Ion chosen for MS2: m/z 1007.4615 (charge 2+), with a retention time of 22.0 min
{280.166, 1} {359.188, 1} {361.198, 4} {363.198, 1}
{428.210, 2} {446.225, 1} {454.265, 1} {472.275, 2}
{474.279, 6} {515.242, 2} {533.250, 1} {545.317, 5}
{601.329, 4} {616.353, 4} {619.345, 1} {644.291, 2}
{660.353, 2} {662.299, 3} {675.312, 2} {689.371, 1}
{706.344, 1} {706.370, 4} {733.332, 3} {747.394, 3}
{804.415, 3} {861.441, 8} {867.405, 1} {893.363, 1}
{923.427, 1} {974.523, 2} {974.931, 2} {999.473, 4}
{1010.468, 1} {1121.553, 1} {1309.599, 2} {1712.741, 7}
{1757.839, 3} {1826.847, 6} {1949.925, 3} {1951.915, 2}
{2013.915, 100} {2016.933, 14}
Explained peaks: 361.198 [y2], 474.279 [y3], 545.317 [y4], 616.353 [y5], 747.394 [y6], 804.415 [y7], 861.441 [y8], 974.523 [y9], 1121.553 [y10], 1712.741 [y16], 359.188 [b4], 446.225 [b5], 533.250 [b6], 662.299 [b7], 733.332 [b8], 893.363 [b9], 428.210 [b5-H2O], 515.242 [b6-H2O], 644.291 [b7-H2O], 2013.915 [prec]
Call: STIGSSEAC(cam)M(ox)LGGMAALWR
ID confidence: 0.99
Not ruled out: n/a
Modified residues: carbamidomethylation on C9 and oxidation on M10 | Molecular formula: C83H136N24O28S3 | Explained intensity: 73% | Protein match: Glutamate decarboxylase (Amuc_0372, B2UN99) | Location: 120-138 | Order not shown by the fragments: S1-I3, W18-R19

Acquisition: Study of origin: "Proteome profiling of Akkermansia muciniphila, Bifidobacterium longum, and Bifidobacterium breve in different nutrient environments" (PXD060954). This one is from Akkermansia muciniphila ATCC BAA-835. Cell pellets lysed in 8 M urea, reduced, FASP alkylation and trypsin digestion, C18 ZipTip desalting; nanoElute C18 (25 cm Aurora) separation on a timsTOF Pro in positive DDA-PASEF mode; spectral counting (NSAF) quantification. Sample conditions: strain: ATCC BAA-835; treatment: monoculture; medium: BHI base medium; material: cell pellet; time: 24 h. Digest: trypsin. Mass spectrometer used: timsTOF Pro.